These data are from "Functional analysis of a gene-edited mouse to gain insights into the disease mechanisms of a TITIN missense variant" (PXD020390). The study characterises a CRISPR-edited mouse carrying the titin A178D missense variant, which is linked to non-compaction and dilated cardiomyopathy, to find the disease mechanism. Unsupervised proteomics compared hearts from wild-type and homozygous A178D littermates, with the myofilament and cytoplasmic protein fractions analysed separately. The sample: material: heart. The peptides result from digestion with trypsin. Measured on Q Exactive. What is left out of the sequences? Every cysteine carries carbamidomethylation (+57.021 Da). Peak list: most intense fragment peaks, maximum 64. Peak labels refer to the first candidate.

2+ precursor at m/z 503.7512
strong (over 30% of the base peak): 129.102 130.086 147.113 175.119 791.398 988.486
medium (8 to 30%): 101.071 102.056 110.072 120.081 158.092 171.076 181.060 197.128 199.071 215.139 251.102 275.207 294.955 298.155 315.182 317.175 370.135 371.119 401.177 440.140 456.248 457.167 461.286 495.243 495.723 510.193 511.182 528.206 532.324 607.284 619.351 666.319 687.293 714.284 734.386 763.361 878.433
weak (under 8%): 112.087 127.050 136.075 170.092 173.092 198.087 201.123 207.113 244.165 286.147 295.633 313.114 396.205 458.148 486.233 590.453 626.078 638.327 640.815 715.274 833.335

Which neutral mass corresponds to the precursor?
1005.488 Da, found by subtracting 1.00728 from the m/z and multiplying the difference by 2.

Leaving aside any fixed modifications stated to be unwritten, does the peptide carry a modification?
No modifications to list.

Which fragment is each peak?
y1 = 147.113, y2 = 275.207, y3 = 461.286, y4 = 532.324, y5 = 619.351, y6 = 734.386, y7 = 791.398, y7^2 = 396.205, y8 = 878.433, y1-H2O = 129.102, y1-NH3 = 130.086, b2-H2O = 198.087, b2-NH3 = 199.071, b4-H2O = 370.135, b4-NH3 = 371.119, b5-H2O = 457.167, b5-NH3 = 458.148, b6-H2O = 528.206, b7-H2O = 714.284, b7-NH3 = 715.274, a1 = 101.071, precursor-NH3^2 = 495.243

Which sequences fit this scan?
QSGDSAWKK (near certain)